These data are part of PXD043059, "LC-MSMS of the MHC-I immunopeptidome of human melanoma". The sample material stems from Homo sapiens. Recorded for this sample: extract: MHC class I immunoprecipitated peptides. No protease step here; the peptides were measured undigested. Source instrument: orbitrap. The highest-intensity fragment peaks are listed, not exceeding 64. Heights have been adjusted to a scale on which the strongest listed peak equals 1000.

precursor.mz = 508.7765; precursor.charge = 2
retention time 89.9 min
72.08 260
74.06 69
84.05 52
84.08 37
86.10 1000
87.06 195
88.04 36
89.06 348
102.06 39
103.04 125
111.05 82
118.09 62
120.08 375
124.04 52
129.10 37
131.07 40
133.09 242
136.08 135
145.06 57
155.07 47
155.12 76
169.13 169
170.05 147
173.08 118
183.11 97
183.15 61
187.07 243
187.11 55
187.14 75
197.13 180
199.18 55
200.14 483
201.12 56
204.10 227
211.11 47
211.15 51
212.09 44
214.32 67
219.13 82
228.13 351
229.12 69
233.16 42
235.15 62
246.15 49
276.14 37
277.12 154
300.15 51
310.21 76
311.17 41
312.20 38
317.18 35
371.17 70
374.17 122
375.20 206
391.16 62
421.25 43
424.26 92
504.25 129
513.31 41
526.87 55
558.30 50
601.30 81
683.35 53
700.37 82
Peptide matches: {"NLFEPVINA": "99%"}
Modified residues: none
Elemental formula: C47H73N11O14
Theoretical neutral mass: 1015.5338 Da
Bond coverage: 6 of 8
Source protein: Serine/threonine-protein phosphatase 4 regulatory subunit 3B (PPP4R3B, Q5MIZ7)
Location: 613-621
Species: Homo sapiens
Precursor neutral mass: 1015.538 Da
Order not shown by the fragments: N1-L2, N8-A9
Annotation: 204.10: y2 | 317.18: y3 | 228.13: b2 | 375.20: b3 | 504.25: b4 | 601.30: b5 | 700.37: b6 | 187.07: y2-NH3 | 300.15: y3-NH3 | 211.11: b2-NH3 | 683.35: b6-NH3 | 87.06: a1 | 200.14: a2 | 169.13: internal PV-CO | 197.13: internal PV | 277.12: internal FE | 310.21: internal PVI | 374.17: internal FEP | 424.26: internal PVIN | 72.08: imm V | 84.05: imm E-H2O | 86.10: imm L/I | 102.06: imm E | 120.08: imm F